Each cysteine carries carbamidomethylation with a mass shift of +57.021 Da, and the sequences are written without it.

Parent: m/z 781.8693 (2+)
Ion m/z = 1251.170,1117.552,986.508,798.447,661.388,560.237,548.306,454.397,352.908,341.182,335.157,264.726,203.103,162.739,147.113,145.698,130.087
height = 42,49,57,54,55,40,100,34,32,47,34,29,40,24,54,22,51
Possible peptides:
1. TTDQMGMHISSQVK [99%]
Modifications: none
Monoisotopic mass: 1561.7229 Da
Intensity explained: 60%
Bonds covered: 7 of 13
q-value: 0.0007
From protein: Titin (Ttn, A2ASS6)
Protein positions: 780-793
Order taken from the database: D3-Q4, G6-M7, S10-V13
Labelled peaks: 130.087 = y1-NH3+ | 147.113 = y1+ | 203.103 = b2+ | 548.306 = y5+ | 661.388 = y6+ | 798.447 = y7+ | 986.508 = y9+ | 1117.552 = y10+

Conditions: The sample is from Mus musculus. Proteins were subjected to digestion with trypsin. The data come from Q Exactive.